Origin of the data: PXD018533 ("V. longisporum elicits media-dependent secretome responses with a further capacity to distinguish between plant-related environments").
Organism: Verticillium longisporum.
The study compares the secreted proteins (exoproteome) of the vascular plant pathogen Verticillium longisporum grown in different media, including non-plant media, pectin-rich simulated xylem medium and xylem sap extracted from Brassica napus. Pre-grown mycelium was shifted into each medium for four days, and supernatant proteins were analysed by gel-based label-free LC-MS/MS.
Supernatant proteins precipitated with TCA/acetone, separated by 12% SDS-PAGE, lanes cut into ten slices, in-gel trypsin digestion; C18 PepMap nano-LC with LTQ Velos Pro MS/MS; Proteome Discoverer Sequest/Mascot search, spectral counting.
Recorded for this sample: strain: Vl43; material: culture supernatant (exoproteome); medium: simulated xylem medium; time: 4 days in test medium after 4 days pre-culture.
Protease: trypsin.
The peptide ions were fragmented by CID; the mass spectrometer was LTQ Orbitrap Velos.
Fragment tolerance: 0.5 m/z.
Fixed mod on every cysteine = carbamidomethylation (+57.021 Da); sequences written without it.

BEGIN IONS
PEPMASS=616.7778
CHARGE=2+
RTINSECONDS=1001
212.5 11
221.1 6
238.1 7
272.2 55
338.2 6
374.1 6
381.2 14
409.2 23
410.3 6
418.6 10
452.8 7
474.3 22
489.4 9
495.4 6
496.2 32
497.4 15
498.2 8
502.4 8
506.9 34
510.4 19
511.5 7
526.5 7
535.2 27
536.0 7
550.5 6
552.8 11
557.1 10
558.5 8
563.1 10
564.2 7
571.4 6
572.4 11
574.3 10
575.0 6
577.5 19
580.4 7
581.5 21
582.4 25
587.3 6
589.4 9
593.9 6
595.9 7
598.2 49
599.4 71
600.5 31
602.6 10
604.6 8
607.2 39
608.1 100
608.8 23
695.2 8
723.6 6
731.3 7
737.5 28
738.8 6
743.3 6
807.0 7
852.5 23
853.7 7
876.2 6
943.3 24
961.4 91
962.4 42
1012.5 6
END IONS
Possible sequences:
1. YGCDINTHPR | 99%
Mods: only the fixed ones | Elemental formula: C51H77N17O17S | Mass error: +0.5 ppm | Explained intensity: 45% | Bonds covered: 6 of 9 | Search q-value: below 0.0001 | Neutral mass: 1231.541 Da | Order not fixed by the main ion series: Y1-G2, I5-N6, P9-R10
Matched peaks:
mz,ion
221.1,b2
272.2,y2
381.2,b3
409.2,y3
410.3,y3+i
496.2,b4
506.9,y8^2
510.4,y4
511.5,y4+i
608.1,precursor-H2O^2
737.5,y6
852.5,y7
853.7,y7+i
943.3,b8-H2O
961.4,b8
962.4,b8+i
1012.5,y8